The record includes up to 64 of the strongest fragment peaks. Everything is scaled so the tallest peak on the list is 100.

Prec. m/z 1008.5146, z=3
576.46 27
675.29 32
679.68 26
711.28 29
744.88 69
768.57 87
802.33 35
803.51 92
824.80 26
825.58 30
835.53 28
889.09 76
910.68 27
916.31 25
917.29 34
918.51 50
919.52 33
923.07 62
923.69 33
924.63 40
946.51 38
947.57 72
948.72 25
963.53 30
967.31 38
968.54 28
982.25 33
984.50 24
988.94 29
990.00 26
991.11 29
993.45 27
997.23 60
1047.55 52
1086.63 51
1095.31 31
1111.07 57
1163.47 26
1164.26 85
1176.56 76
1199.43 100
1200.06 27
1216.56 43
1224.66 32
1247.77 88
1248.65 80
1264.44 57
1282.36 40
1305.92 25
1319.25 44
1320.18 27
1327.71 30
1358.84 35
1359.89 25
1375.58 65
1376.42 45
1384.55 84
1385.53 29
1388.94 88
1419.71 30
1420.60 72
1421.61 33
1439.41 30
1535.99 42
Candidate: [Carbamidomethyl]-KALQEAHQQTLDDLQAEEDKVNTLTK (65%) or K[Carbamidomethyl]ALQEAHQQTLDDLQAEEDKVNTLTK (25%)
Observed mass: 3022.522 Da
Labelled peaks for the leading candidate:
  576.46 y5
  675.29 y6
  711.28 b12++
  744.88 y13++
  768.57 b13++
  802.33 y14++
  803.51 y7
  824.80 b14++
  835.53 b7
  889.09 b15++
  918.51 y8
  919.52 y8 13C
  924.63 b16++
  963.53 b8
  967.31 y17++
  988.94 b17++
  1047.55 y9
  1095.31 y19++
  1111.07 b19++
  1163.47 y20++
  1176.56 y10
  1199.43 y21++
  1224.66 b21++
  1247.77 y11
  1248.65 y11 13C
  1305.92 b11
  1327.71 y23++
  1375.58 y12
  1376.42 y12 13C
  1384.55 y24++
  1388.94 b24++
  1419.71 y25++
  1420.60 b12
  1421.61 b12 13C
  1439.41 b25++

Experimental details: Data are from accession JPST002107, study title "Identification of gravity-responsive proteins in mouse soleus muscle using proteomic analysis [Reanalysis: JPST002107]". Origin (species): Mus musculus. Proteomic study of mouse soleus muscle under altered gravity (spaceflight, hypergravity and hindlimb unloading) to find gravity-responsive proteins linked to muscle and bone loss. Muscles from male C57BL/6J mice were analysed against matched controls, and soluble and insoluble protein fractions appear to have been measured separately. Sample details: strain: C57BL/6J; material: soleus muscle; treatment: hypergravity. Proteolysis was carried out with trypsin. Spectra from LTQ Orbitrap Elite. Fragment masses are of low resolution, good to about 0.5 m/z.